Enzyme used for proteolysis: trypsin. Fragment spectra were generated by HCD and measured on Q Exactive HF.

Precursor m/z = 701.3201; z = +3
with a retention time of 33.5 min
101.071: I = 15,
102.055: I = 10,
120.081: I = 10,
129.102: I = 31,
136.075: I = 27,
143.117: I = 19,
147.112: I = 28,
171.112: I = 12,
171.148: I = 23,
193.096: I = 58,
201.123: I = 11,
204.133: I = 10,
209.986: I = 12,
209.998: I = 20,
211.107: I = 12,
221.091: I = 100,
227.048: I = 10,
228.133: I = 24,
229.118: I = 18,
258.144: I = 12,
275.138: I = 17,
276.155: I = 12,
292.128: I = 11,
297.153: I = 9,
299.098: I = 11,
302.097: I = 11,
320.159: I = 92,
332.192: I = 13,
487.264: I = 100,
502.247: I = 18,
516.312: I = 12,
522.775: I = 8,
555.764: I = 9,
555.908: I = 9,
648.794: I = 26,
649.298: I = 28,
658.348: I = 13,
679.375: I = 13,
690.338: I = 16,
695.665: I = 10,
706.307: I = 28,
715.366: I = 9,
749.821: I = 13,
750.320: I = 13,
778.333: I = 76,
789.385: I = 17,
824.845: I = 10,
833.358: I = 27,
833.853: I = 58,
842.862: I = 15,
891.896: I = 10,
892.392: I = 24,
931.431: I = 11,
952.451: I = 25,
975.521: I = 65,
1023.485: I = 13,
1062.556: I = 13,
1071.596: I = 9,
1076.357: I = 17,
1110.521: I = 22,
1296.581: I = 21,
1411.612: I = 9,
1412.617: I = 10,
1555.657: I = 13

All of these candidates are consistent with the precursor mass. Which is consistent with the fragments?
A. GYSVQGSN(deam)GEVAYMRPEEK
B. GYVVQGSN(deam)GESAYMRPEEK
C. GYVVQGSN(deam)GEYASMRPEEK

Selected: B, GYVVQGSN(deam)GESAYMRPEEK. Matching the b and y ions to the spectrum gives 8 for A, 19 for B and 17 for C.

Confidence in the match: confident, 99%
Matched peaks:
147.112  y(1)
276.155  y(2)
502.247  y(4)
658.348  y(5)
789.385  y(6)
952.451  y(7)
1023.485  y(8)
1110.521  y(9)
555.764  y(9)(2+)
1296.581  y(11)
648.794  y(11)(2+)
1411.612  y(12)
706.307  y(12)(2+)
749.821  y(13)(2+)
1555.657  y(14)
778.333  y(14)(2+)
891.896  y(16)(2+)
221.091  b(2)
320.159  b(3)
129.102  y(1)-18
258.144  y(2)-18
833.358  y(15)-18(2+)
833.853  y(15)-17(2+)
193.096  a(2)
228.133  int(VQ)
302.097  int(N(deam)GE)
101.071  imm(Q)
102.055  imm(E)
136.075  imm(Y)
649.298  y(11)(2+) 13C
750.320  y(13)(2+) 13C
1412.617  y(12) 13C